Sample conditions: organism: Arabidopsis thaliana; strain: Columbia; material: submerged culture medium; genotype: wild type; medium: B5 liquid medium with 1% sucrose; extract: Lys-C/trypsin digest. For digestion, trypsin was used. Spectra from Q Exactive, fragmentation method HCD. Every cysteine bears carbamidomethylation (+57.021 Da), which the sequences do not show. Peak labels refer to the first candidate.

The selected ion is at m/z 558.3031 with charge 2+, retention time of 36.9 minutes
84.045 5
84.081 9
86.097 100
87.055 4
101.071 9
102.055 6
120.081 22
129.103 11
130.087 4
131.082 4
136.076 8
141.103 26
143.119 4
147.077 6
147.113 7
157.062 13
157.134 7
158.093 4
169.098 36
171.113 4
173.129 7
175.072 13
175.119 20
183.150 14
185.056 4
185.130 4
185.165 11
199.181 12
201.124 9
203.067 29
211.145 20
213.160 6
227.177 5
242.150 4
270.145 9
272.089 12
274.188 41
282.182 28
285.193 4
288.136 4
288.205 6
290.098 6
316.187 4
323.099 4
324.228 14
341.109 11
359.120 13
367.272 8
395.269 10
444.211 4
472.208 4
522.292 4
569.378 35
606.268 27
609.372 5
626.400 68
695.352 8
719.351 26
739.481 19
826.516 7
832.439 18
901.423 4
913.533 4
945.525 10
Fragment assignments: y1 +R 175.119; y2 +L 288.205; y5 +PAL 569.378; y5^2 285.193; y6 +G 626.400; y7 +L 739.481; y8 +S 826.516; b2 +SD 203.067; b3 +S 290.098; y1-17 158.093; y6-17 609.372; b2-18 185.056; b3-18 272.089; b4-18 359.120; b5-18 472.208; a2 175.072; internal-LG-28 143.119; internal-AL-28 157.134; internal-LG 171.113; internal-SL-28 173.129; internal-AL 185.130; internal-LL-28 199.181; internal-SL 201.124; internal-LL 227.177; Imm-L/I 86.097
Suggested sequence: SDSSLGPALLR (90%)
Calculated mass: 1114.5982 Da
Error: -5.9 ppm
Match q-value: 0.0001
Residues the ladder does not order: S1-D2, P7-L9
Apparently also in the isolation window: APLLIGCDVR (2+, m/z 557.31): b2 169.098; y2 274.188; b3 282.182; b4 395.269; y5 606.268; y6 719.351; y7 832.439; y8 945.525